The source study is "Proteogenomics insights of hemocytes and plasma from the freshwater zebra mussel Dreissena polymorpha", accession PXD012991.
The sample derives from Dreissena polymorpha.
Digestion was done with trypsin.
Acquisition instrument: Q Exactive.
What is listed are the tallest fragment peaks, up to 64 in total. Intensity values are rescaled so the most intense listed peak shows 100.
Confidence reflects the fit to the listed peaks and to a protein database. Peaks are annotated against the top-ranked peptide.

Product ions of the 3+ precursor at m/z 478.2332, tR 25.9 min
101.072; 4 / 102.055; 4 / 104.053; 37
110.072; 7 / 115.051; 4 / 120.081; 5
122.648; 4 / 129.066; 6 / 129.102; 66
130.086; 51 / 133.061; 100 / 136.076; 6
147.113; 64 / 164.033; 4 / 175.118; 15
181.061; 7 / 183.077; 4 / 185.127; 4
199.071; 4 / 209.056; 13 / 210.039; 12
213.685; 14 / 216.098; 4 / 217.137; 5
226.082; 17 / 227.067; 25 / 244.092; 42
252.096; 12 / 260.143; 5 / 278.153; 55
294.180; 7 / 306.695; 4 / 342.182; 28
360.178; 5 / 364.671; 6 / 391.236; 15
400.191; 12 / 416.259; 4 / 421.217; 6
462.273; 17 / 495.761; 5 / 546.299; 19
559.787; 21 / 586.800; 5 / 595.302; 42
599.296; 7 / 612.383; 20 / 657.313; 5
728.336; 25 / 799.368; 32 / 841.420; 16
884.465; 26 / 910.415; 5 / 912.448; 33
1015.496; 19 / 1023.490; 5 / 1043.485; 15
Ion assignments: y1 +K at 147.113, y2 +M at 278.153, y3 +L at 391.236, y4 +A at 462.273, y8++ at 495.761, y9++ +Q at 559.787, y10++ +A at 595.302, b2 +DQ at 244.092, b5 +AQR at 599.296, y1-H2O at 129.102, y1-NH3 at 130.086, y2-H2O at 260.143, b2-H2O at 226.082, b2-NH3 at 227.067, a2 at 216.098, internal AL at 185.127, internal QRD at 400.191, Q immonium at 101.072, E immonium at 102.055, M immonium at 104.053
Candidates:
1) DQAQRDQEALMK (confidence 99%)
Modifications: none; Molecular formula: C57H97N19O22S; Calculated mass: 1431.6776 Da; Precursor error: +0.1 ppm; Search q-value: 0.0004; Protein match: FERM domain-containing protein (DPMN_055454, A0A9D4CQT9); Precursor neutral mass: 1431.678 Da; Stretches of unproven order: D1-Q2, D6-E8